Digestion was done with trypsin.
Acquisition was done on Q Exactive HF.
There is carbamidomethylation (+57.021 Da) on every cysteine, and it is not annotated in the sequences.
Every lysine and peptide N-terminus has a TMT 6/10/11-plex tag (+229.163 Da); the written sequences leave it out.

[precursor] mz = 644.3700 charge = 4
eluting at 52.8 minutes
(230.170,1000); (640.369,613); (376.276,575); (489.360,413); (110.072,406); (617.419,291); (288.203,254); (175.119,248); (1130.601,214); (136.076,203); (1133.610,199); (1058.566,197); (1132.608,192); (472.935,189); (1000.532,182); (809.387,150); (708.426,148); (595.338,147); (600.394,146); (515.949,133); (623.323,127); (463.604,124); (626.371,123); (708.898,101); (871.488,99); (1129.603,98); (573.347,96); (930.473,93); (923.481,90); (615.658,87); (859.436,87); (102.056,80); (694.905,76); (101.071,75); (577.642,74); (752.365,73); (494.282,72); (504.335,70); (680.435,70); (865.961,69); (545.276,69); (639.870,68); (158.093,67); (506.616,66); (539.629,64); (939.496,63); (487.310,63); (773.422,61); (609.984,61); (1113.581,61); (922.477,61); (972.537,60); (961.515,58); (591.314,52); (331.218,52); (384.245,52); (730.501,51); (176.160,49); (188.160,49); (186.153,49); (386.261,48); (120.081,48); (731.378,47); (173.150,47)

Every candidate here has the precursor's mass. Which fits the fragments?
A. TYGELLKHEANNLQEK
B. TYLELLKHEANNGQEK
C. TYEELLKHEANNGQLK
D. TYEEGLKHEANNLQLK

Which one? D, TYEEGLKHEANNLQLK. b and y ion matches: 3 for A, 3 for B, 7 for C and 19 for D.

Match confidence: confident
Peak identities: [(230.170, "cleaved tag"), (640.369, "b7++"), (376.276, "y1"), (489.360, "y2"), (110.072, "immonium H"), (617.419, "y3"), (136.076, "immonium Y"), (472.935, "b8+++"), (809.387, "b5"), (600.394, "y3-NH3"), (515.949, "b9+++"), (623.323, "b3"), (708.898, "b8++"), (615.658, "b12+++"), (102.056, "immonium E"), (101.071, "immonium Q"), (577.642, "b11+++"), (752.365, "b4"), (494.282, "b2"), (865.961, "b11++"), (639.870, "parent-H2O++++"), (539.629, "b10+++"), (773.422, "b9++"), (922.477, "b6"), (331.218, "b1"), (730.501, "y4")]